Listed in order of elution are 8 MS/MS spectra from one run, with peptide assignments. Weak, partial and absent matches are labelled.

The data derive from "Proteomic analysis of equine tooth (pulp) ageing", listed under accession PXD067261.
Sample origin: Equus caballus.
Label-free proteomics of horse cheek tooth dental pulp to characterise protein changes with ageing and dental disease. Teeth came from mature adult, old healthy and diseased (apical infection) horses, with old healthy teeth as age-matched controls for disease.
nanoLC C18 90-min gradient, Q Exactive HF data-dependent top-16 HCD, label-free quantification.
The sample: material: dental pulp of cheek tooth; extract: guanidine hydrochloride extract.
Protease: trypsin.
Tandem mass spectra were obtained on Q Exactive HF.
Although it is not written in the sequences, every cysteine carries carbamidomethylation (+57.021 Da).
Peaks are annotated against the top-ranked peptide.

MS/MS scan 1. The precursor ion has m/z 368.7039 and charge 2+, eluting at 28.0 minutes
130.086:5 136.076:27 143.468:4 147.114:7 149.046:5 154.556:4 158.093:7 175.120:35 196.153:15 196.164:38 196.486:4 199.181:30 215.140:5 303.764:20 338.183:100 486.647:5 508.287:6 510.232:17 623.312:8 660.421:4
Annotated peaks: nothing assigned
Hits: none found

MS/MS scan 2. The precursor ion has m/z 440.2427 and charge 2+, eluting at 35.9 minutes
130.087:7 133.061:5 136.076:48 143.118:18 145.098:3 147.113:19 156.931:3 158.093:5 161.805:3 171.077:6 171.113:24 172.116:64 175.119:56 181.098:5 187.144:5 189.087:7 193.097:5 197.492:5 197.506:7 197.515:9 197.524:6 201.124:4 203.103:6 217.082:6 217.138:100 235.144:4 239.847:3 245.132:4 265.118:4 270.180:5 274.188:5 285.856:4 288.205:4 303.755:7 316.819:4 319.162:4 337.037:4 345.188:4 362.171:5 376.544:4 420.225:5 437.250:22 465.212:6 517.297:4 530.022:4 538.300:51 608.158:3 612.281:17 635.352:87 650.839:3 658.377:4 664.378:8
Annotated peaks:
ion	m/z
a2	217.138
y5	635.352
y1	175.119
y4	538.300
immonium Y	136.076
y3	437.250
y2	274.188
y3-NH3	420.225
int(PTY)	362.171
y1-NH3	158.093
int(TY)	265.118
b2	245.132
Hits:
1) MLPTYVR (0.98)
Calculated monoisotopic mass: 878.4684 Da
Precursor error: +2.8 ppm
Share of listed intensity explained: 56%

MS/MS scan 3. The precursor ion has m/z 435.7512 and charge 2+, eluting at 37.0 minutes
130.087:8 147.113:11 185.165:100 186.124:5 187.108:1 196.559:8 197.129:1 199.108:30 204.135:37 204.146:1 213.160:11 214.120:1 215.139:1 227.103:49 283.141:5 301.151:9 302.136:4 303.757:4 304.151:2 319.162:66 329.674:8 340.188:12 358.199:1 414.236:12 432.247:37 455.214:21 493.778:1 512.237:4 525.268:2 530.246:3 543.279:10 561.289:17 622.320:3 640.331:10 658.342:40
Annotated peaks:
ion	m/z
y3	319.162
y4	432.247
y2	204.135
y4-H2O	414.236
int(PEL)	340.188
y1	147.113
y3-H2O	301.151
y1-NH3	130.087
y2-H2O	186.124
y3-NH3	302.136
y2-NH3	187.108
b2	197.129
Hits:
1) VPELIDGK (0.70)
2) VPLEIDGK (0.20)
Two adjacent residues could be the other way round.

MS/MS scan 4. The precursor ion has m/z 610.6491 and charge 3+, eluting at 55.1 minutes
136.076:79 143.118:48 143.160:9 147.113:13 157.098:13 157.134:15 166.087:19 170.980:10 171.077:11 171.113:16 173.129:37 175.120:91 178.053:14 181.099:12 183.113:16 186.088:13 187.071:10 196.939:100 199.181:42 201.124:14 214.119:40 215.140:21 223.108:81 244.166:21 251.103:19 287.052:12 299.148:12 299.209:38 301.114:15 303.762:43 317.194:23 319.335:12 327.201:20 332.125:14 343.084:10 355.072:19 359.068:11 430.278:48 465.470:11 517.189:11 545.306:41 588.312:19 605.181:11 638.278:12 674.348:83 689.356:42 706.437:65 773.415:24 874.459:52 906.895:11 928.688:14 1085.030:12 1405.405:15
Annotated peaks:
ion	m/z
y1	175.120
y6	674.348
y8	874.459
y4	430.278
y5	545.306
b3	214.119
a4	299.209
y7	773.415
y3	317.194
b4	327.201
int(EGN)	301.114
b2	157.098
Hits:
1) GVGIISEGNETVEDIAAR (0.99)
Calculated monoisotopic mass: 1828.9167 Da
Precursor error: +4.8 ppm
Share of listed intensity explained: 33%

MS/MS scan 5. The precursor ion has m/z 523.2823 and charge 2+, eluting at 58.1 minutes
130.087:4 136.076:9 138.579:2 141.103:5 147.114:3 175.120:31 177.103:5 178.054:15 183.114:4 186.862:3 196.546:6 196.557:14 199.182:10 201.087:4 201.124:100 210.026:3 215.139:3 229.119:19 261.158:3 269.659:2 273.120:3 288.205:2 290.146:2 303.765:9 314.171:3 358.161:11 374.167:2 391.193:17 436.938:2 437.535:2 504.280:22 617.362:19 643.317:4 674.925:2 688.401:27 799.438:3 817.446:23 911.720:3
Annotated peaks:
ion	m/z
a2	201.124
y1	175.120
y6	688.401
y7	817.446
y4	504.280
y5	617.362
b2	229.119
y3	391.193
b3	358.161
int(EA)	201.087
int(IT)	215.139
int(LEA)	314.171
y7-H2O	799.438
y2-NH3	273.120
y2	290.146
y3-NH3	374.167
Hits:
1) DLEALITDR (0.99)
Calculated monoisotopic mass: 1044.5451 Da
Precursor error: +4.7 ppm
Share of listed intensity explained: 72%
Taxon: Equus caballus

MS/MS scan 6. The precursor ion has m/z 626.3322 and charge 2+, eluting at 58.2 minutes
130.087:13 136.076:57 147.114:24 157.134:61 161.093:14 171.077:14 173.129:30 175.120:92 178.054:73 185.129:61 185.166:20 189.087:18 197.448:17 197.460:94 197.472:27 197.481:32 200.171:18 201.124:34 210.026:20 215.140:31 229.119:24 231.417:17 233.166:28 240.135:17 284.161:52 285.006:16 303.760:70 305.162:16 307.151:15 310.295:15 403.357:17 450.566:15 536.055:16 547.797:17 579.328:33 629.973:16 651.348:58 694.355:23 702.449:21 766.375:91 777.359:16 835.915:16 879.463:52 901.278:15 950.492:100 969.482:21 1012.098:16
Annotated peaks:
ion	m/z
y8	950.492
y1	175.120
y6	766.375
y5	651.348
b3-H2O	284.161
y7	879.463
b2	189.087
y2-NH3	305.162
b2-H2O	171.077
a2	161.093
Hits:
1) TSLALDESLFR (0.95)
Calculated monoisotopic mass: 1250.6507 Da
Precursor error: -0.7 ppm
Share of listed intensity explained: 32%

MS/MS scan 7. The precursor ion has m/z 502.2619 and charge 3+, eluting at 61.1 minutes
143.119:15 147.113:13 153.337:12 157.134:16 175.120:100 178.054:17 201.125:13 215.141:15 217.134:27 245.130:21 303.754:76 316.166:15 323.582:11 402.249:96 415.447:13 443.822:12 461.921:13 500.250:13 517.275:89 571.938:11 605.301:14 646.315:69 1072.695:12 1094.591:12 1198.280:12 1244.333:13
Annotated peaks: nothing assigned
Hits: not identified

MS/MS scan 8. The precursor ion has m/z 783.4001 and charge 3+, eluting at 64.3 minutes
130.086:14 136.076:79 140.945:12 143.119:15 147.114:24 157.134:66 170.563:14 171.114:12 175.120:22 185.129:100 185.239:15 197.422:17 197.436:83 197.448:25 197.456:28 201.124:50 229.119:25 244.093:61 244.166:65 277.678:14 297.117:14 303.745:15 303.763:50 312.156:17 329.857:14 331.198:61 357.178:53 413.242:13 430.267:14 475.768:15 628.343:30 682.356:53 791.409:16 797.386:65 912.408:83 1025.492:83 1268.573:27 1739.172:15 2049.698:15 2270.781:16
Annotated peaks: nothing assigned
Hits: no reliable match